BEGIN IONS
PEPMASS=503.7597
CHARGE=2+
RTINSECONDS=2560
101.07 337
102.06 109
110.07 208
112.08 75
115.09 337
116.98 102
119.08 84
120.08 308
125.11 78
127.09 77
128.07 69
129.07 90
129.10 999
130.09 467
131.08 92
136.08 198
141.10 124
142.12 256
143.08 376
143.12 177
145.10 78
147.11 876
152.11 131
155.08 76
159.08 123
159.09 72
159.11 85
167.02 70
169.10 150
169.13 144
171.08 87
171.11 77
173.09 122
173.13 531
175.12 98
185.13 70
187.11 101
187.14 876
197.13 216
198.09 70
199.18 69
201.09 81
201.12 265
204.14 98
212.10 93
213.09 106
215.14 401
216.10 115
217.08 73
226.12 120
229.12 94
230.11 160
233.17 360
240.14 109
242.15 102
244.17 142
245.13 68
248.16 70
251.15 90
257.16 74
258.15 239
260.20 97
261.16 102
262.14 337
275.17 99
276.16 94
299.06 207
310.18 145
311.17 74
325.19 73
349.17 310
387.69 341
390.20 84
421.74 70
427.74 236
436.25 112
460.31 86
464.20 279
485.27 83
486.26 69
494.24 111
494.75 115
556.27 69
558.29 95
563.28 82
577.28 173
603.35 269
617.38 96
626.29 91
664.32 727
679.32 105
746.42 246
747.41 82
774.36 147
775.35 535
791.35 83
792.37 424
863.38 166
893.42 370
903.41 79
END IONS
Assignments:
y(1) +K 147.11
y(2) +D 262.14
y(3) +S 349.17
y(4) +D 464.20
y(5) +L 577.28
y(6) +S 664.32
y(7) +Q 792.37
y(8) +T 893.42
b(2) +LT 215.14
y(1)-H2O 129.10
y(1)-NH3 130.09
y(7)-H2O 774.36
y(7)-NH3 775.35
y(7)-H2O++ 387.69
b(2)-H2O 197.13
b(3)-H2O 325.19
a(2) 187.14
prec-H2O++ 494.75
imm Q 101.07
Ranked matches:
#1 LTQSLDSDK | 0.99
Modifications: none | Chemical formula: C41H71N11O18 | Matched intensity: 43% | Taxon: Homo sapiens | Measured neutral mass: 1005.505 Da

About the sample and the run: Sample origin: Homo sapiens. The sample: material: colorectal tissue, microdissected cells (FFPE); clinical group: normal mucosa. Protease for the digest: trypsin. The fragmentation method was HCD.